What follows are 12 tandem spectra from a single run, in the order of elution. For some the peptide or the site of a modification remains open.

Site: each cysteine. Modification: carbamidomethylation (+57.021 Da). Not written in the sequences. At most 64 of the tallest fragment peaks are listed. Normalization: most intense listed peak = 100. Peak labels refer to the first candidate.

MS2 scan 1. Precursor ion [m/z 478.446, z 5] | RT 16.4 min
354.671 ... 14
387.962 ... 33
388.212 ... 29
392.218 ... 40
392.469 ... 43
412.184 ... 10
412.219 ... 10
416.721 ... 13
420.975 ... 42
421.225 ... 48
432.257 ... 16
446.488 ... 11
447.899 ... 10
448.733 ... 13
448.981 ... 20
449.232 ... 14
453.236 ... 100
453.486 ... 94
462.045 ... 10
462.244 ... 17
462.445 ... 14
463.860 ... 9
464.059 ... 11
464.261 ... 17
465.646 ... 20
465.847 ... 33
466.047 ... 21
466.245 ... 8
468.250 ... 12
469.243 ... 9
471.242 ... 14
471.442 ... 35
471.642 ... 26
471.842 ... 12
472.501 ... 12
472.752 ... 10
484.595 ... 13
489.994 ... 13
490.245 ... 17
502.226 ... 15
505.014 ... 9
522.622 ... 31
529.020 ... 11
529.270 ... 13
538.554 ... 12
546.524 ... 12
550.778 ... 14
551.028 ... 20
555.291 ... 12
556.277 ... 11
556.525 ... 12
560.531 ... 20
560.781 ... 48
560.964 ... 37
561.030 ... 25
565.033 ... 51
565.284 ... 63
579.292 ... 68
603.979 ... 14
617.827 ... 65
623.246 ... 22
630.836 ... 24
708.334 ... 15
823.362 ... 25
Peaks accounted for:
y4: 432.26
y5: 579.29
y6: 708.33
y6++: 354.67
y7: 823.36
y7++: 412.18
b4: 502.23
b7++: 464.26
b13+++: 522.62
b14+++: 560.96
b15+++: 603.98
p-CH4SO^5: 465.65
p-CH4SO^5 13C: 465.85
p-CH4SO^5 13C2: 466.05
p-CH4SO^5 13C3: 466.25
Candidate: RTDEIRRSKPTPQDEM[Oxidation]RSGL (fairly high, 90%)

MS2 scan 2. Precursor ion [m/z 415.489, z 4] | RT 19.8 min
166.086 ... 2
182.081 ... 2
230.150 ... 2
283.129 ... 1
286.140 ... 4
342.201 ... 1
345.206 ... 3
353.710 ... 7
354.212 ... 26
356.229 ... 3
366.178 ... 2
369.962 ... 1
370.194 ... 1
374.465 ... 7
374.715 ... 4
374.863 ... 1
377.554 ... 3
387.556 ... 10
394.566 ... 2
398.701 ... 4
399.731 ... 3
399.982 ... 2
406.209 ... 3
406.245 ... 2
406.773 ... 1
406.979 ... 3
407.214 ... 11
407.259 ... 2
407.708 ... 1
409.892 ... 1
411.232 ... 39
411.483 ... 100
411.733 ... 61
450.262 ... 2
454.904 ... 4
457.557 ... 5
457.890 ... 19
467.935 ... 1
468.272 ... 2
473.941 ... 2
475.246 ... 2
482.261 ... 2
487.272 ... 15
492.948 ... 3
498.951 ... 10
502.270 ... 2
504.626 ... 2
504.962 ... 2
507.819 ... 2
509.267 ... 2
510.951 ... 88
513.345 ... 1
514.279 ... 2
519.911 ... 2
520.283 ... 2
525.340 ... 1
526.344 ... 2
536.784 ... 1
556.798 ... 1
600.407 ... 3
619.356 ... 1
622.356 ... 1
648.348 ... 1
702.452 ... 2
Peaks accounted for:
y1: 166.09
y5: 509.27
y6: 622.36
y10+++: 387.56
y13+++: 487.27
y14+++: 510.95
b7++: 406.25
b11++: 619.36
b5-NH3: 482.26
p-NH3++++: 411.23
Candidate: KAAVERRPELSKAGF (high, 99%)

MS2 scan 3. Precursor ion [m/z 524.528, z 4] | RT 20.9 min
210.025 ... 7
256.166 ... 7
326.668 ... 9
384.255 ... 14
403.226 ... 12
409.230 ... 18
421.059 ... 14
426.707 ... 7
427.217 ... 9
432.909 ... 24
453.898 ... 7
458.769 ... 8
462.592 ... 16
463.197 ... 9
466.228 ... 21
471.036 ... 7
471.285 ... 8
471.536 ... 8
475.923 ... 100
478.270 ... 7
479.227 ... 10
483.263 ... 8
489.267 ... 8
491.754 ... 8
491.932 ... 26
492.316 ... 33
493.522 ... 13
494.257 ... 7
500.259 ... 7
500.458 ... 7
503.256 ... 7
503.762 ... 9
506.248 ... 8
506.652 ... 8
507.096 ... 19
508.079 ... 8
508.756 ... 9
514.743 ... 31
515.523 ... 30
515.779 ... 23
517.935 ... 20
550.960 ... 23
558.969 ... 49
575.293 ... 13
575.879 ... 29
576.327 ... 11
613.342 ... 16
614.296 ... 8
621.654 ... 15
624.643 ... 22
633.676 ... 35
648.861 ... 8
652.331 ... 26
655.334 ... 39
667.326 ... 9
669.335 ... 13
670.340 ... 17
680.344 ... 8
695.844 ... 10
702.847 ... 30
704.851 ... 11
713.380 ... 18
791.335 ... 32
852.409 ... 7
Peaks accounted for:
y6: 670.34
b11++: 613.34
b11+++: 409.23
b12++: 648.86
b12+++: 432.91
b13++: 713.38
b13+++: 475.92
b15+++: 550.96
b17+++: 621.65
b18+++: 655.33
y4-H2O: 427.22
y6-H2O: 652.33
y8-H2O: 852.41
Candidate: RKRVEQAAQSAAEPQPDTL (fairly high, 90%)

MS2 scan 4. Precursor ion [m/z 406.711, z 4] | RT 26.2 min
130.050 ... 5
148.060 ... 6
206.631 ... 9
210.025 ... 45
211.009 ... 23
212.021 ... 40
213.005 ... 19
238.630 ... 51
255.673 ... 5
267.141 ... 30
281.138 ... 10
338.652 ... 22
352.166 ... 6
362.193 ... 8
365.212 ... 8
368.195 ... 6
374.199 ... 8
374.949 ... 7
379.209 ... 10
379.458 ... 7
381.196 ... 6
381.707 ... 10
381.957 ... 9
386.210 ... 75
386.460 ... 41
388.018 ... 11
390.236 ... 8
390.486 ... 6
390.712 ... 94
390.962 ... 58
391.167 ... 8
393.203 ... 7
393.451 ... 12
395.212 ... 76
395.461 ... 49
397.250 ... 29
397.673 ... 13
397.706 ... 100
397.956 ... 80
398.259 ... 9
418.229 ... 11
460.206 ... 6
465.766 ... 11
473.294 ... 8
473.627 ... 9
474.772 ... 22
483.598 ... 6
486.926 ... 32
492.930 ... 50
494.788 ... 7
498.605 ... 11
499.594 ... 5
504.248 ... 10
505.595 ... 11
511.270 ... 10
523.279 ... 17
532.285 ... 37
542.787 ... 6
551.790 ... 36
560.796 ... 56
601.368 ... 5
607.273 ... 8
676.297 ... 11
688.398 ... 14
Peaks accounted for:
y1: 148.06
y8++: 418.23
y9++: 474.77
y10++: 532.29
y11++: 560.80
y11+++: 374.20
b3: 391.17
b4: 504.25
b5++: 281.14
b6: 676.30
b6++: 338.65
b14+++: 492.93
y1-H2O: 130.05
y9-H2O++: 465.77
y10-H2O++: 523.28
y11-H2O++: 551.79
p-CH4SO++++: 390.71
p-CH4SO++++ 13C: 390.96
Candidate: M[Oxidation]KDIGDLSKKISGSE (fairly high, 90%)

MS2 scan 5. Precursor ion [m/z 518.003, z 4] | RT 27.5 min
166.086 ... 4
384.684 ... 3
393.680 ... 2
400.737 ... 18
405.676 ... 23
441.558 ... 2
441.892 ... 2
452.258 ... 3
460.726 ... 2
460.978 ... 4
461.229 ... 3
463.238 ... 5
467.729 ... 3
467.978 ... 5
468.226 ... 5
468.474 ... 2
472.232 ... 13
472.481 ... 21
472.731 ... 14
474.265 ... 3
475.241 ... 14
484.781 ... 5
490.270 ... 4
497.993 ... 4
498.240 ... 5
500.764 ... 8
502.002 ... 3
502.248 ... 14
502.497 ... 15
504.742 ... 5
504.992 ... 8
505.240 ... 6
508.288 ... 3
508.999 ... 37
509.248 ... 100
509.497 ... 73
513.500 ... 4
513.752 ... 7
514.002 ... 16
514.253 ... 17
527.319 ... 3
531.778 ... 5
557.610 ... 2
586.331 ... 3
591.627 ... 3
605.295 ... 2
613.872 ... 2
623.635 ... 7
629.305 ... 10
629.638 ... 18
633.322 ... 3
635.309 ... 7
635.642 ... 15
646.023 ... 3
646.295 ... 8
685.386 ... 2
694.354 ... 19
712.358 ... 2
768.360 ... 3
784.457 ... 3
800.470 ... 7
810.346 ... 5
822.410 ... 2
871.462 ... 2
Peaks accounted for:
y1: 166.09
y6: 646.30
b11++: 633.32
b12+++: 441.56
b13++: 712.36
b13+++: 475.24
b18+++: 635.31
y8-H2O++: 393.68
p-H2O++++: 513.50
p-NH3++++: 513.75
b12+++ 13C: 441.89
p-NH3++++ 13C: 514.00
p-NH3++++ 13C2: 514.25
Candidate: NPKPVRTGDWNGTGAHTNF (low, 60%)

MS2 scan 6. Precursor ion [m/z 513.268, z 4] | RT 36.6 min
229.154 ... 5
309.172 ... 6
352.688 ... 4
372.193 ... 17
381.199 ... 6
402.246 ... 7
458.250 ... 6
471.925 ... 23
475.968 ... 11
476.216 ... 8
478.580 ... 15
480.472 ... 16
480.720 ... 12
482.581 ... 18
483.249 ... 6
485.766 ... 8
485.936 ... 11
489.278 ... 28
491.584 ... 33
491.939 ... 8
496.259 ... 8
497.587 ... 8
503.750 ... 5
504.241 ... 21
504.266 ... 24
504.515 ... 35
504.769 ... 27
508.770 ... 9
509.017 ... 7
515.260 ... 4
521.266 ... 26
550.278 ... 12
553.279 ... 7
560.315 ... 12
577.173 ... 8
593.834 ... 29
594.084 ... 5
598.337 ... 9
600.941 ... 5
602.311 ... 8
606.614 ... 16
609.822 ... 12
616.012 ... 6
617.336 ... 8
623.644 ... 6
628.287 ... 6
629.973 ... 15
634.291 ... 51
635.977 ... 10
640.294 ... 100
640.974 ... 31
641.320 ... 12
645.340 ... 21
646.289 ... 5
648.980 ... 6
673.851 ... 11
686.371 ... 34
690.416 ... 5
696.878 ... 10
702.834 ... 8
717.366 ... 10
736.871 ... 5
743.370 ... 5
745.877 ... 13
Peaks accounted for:
y3: 402.25
y4: 489.28
y5: 560.32
y6: 617.34
y6++: 309.17
y7++: 352.69
y8++: 381.20
b10++: 553.28
b11++: 609.82
b12++: 645.34
b13++: 673.85
b14++: 717.37
b14+++: 478.58
b15++: 745.88
b15+++: 497.59
b16+++: 521.27
b17+++: 550.28
b18+++: 602.31
y8-H2O++: 372.19
b15-H2O++: 736.87
p-H2O++++: 508.77
p-NH3++++: 509.02
Candidate: FKEKDVGSVDIAGSGASRNL (fairly high, 90%)

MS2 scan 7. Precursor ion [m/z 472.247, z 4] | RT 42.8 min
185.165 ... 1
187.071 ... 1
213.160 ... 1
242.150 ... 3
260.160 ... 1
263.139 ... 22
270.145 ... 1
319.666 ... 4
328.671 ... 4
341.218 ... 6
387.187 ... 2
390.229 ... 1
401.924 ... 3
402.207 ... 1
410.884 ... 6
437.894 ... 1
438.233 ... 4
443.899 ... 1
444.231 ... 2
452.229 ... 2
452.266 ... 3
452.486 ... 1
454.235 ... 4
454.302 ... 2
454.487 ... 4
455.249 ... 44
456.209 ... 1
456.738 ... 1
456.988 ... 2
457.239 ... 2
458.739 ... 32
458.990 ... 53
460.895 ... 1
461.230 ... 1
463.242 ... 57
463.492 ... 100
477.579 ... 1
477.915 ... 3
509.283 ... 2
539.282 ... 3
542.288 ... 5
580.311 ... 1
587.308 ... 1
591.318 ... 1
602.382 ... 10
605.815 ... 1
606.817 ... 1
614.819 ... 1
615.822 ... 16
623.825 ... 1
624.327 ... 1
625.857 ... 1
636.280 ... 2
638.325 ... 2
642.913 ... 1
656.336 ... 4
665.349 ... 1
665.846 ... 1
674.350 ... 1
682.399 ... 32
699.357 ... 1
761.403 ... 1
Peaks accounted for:
y3: 438.23
y4: 539.28
y4++: 270.15
y9++: 542.29
y10++: 615.82
y10+++: 410.88
b6: 656.34
b6++: 328.67
b7++: 402.21
b10++: 580.31
b11++: 623.83
b12++: 674.35
y10-H2O++: 606.82
b4-H2O: 452.27
b5-H2O: 509.28
b6-H2O: 638.33
b6-H2O++: 319.67
b11-H2O++: 614.82
b12-H2O++: 665.35
b11++ 13C: 624.33
b12-H2O++ 13C: 665.85
Candidate: ERLAGEFDKLSTTQKY (fairly high, 90%)

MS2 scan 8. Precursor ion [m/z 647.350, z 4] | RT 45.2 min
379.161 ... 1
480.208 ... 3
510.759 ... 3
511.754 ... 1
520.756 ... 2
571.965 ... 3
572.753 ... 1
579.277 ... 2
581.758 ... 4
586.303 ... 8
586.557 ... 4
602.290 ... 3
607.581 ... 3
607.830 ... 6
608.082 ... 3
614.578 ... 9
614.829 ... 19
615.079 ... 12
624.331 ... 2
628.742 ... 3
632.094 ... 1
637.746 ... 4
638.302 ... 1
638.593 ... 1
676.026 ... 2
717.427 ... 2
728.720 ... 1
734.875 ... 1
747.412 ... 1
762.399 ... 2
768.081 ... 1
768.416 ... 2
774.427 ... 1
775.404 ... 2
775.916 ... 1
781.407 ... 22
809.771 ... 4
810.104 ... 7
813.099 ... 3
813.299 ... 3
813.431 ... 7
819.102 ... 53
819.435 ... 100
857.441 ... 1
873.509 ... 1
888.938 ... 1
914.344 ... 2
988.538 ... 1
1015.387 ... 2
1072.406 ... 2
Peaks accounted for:
y7: 717.43
y9: 873.51
y10: 988.54
b15++: 857.44
b15+++: 571.97
b18+++: 676.03
b20+++: 728.72
b21+++: 762.40
b22+++: 781.41
b23+++: 819.10
b23+++ 13C: 819.44
Candidate: TDRIKEAQEKTGLQDGVRTGTGLL (fairly high, 90%)

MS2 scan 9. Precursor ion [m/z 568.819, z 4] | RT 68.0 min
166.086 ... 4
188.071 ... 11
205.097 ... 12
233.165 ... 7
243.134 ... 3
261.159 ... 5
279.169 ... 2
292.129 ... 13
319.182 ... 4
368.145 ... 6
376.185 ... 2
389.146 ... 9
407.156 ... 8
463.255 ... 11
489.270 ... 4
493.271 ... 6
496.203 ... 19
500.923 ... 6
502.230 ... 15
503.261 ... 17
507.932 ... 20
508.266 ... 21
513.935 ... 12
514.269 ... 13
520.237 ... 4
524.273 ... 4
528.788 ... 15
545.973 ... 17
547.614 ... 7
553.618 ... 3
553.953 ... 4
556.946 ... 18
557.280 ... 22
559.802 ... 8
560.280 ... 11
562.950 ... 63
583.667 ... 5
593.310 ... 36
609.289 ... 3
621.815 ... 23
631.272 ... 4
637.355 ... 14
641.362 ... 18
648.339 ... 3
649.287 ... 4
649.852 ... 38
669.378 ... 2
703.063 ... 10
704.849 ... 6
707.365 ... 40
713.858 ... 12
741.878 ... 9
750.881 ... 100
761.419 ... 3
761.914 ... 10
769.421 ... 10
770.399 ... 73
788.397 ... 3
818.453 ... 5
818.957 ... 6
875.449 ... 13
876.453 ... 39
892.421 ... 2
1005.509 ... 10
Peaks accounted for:
y1: 166.09
y4: 524.27
y5: 637.36
y5++: 319.18
b12++: 669.38
b14+++: 489.27
b15++: 761.91
b16++: 818.45
b16+++: 545.97
b17+++: 583.67
b20+++: 703.06
b16++ 13C: 818.96
Candidate: NINRNARASLINAGGIIEKTF (fairly high, 90%)

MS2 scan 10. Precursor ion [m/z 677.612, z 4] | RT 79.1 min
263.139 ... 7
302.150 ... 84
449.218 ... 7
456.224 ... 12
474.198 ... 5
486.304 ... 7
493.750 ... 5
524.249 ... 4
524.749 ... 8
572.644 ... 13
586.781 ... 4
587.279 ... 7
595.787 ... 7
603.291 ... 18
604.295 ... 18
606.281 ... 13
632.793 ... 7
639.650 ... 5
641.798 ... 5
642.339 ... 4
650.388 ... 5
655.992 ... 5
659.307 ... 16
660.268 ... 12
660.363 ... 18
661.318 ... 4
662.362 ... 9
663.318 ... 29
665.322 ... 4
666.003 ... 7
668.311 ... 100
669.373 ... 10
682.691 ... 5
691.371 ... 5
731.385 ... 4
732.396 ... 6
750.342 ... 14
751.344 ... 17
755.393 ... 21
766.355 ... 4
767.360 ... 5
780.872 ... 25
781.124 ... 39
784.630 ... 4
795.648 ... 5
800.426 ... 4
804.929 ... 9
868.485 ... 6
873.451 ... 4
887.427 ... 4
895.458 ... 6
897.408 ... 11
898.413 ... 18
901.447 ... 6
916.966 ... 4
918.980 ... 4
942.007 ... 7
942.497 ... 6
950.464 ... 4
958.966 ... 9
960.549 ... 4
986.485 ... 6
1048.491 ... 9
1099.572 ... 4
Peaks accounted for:
y6: 662.36
y13++: 755.39
y14++: 804.93
y16++: 918.98
b8: 800.43
b10: 986.49
b10++: 493.75
b11: 1099.57
b18++: 942.01
b19+++: 682.69
Candidate: VTDRSGLAADLVEAAERKYPGRVSF (fairly high, 90%)

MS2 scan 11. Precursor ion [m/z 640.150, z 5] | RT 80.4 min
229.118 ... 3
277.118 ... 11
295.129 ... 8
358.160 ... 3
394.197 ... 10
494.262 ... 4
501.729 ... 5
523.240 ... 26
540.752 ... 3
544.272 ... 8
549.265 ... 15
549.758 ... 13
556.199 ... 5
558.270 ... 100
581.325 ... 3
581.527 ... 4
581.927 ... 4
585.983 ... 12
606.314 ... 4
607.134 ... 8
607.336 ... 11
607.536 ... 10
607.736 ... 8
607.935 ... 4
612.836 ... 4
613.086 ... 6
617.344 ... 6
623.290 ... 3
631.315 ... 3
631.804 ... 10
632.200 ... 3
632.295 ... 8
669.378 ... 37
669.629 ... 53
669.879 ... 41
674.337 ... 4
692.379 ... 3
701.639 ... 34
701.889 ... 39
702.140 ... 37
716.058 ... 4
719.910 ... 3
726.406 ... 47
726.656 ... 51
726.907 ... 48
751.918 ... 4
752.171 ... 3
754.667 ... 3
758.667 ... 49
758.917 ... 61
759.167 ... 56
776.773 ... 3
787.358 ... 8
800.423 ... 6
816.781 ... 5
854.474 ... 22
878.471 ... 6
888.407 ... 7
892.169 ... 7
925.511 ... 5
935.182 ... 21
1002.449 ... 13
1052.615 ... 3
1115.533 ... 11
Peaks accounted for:
y2: 295.13
y3: 394.20
y4: 523.24
b2: 229.12
b17++: 925.51
b17+++: 617.34
b20+++: 692.38
b21+++: 716.06
b24+++: 816.78
b25+++: 854.47
b26+++: 892.17
b27+++: 935.18
y2-H2O: 277.12
Candidate: IDIRAIREKEASGVPDVPGAASSKLLEVEF (fairly high, 90%)

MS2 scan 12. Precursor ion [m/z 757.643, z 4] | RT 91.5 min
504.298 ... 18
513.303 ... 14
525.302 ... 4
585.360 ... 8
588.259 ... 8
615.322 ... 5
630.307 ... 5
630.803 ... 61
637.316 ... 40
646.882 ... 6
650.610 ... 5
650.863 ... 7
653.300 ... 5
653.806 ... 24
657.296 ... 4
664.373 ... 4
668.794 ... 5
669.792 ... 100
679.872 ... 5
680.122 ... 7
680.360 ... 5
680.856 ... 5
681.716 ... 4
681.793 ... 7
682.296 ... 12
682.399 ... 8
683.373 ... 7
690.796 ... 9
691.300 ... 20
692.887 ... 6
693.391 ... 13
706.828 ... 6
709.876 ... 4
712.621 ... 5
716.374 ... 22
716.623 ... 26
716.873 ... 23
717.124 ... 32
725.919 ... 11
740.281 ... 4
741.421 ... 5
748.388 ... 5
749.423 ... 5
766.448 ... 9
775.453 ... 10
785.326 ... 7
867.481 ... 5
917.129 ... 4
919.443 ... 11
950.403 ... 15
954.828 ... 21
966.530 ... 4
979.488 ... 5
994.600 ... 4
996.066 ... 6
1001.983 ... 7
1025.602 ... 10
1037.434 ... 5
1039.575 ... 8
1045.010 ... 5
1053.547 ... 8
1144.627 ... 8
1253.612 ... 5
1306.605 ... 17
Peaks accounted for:
y8: 950.40
y9: 1037.43
b10: 1025.60
b10++: 513.30
b13++: 646.88
b14++: 682.40
b15++: 725.92
b16++: 775.45
b18++: 867.48
b21++: 996.07
b22++: 1039.58
b10-H2O++: 504.30
b16-H2O++: 766.45
Candidate: TGPKSLQVTLPVAASVPSSGLSPADCNNIF (fairly high, 90%)

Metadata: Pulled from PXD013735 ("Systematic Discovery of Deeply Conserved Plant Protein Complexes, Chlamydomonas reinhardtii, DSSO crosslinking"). Species of origin: Chlamydomonas reinhardtii. Conditions of this sample: run type: fraction series; strain: UTEX 90; material: whole-cell native extract; treatment: DSSO crosslinking (0.5 mM, 1 hour); extract: size exclusion chromatography fraction of native extract; fraction: SEC fraction 14. The peptides result from digestion with chymotrypsin. Setup: Orbitrap Fusion Lumos, CID.